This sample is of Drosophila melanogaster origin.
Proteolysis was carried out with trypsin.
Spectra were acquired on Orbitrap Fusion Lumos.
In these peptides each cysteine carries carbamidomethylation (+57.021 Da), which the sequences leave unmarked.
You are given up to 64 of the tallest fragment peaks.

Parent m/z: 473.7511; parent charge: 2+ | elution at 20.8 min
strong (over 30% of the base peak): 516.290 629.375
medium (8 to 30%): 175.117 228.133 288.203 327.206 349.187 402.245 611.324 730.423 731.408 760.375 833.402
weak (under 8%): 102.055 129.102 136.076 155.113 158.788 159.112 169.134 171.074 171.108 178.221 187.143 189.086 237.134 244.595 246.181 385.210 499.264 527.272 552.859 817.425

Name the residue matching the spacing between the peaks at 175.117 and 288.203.
Between the peaks lies a gap of 113.086, matching leucine or isoleucine (L/I), for which the residue mass is 113.084.

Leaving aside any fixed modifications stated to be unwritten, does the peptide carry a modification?
No, none.

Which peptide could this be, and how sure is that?
ESTINNLR
Probability correct: 0.99
Runners-up: none in contention

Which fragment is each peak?
102.055 (a1); 175.117 (y1); 189.086 (a2); 228.133 (int. IN); 288.203 (y2); 402.245 (y3); 499.264 (y4-NH3); 516.290 (y4); 629.375 (y5); 730.423 (y6)

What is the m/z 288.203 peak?
m/z 288.203 is identified as y2, representing the last 2 residues (LR), charge 1+.

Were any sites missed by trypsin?
Missed sites: 0.

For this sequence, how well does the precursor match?
The error is -0.3 ppm relative to the theoretical m/z of 473.7513.